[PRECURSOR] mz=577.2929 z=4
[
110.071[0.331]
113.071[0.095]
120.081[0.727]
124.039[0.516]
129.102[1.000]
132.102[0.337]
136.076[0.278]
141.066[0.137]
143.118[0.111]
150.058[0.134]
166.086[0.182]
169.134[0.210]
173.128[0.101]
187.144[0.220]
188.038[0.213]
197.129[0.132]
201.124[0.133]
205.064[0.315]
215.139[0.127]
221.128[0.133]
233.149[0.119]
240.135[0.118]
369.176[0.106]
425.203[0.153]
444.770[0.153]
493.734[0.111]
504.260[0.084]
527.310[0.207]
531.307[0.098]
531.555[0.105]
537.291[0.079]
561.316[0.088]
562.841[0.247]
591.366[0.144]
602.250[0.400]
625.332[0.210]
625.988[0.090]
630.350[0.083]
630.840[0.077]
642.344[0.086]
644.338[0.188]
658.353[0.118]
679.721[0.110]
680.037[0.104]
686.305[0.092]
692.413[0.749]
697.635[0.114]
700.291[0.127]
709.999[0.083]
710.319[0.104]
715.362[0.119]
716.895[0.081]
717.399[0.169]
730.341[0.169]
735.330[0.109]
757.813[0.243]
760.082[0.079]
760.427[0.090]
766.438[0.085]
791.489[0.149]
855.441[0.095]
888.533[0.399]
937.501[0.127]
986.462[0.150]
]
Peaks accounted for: 166.086 y1, 591.366 y5, 692.413 y6, 791.489 y7, 888.533 y8, 444.770 y8(2+), 937.501 y17(2+), 625.332 y17(3+), 205.064 b2, 658.353 y12-H2O(2+), 141.066 b2-CH4SO, 369.176 b4-CH4SO, 120.081 immonium F
Suggested sequence: GM(+15.99)LDPAEKDEKGMPVTARVVF - good, 90%
Precursor error: -0.9 ppm; Matched intensity: 29%; Cleavages seen: 7 of 20; Protein: Peroxiredoxin-6 (PRDX6, P30041); Observed mass: 2305.142 Da; Residues whose order the peaks leave open: G1-M2, L3-D4, P5-M13, A17-V20

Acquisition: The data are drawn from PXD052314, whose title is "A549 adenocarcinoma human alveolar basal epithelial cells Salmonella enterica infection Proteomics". Organisms in this study: Escherichia coli and Homo sapiens. Recorded for this sample: strain: A549; material: cells. Proteolytic digestion was not part of the sample preparation. For these measurements the instrument was Orbitrap Exploris 480 and fragmentation was done by HCD.